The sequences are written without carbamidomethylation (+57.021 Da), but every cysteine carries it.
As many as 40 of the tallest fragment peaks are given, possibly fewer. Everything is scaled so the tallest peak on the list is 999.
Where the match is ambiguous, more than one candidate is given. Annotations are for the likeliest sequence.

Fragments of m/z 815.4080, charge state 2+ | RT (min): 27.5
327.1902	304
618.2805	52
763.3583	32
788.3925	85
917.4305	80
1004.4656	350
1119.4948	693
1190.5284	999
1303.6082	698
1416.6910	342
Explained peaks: {"618.2805": "y5", "788.3925": "y7 +GI", "917.4305": "y8 +E", "1004.4656": "y9 +S", "1119.4948": "y10 +N[+0.9840]", "1190.5284": "y11 +A", "1303.6082": "y12 +I", "1416.6910": "y13 +I"}
Hits:
1. NVIIAN[+0.9840]SEGIQEADR (99%)
Chemical formula: C67H112N20O27; Monoisotopic mass: 1628.8006 Da; Mass error: +0.5 ppm; Explained intensity: 91%; Backbone bonds with an ion: 8 of 14; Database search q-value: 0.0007; Neutral mass: 1628.801 Da

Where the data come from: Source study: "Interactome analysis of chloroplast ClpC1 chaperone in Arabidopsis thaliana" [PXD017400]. The biological source of the sample is Arabidopsis thaliana. Sample conditions: material: rosette leaf, StrepTactin affinity eluate. enzyme=trypsin. Source instrument: Q Exactive.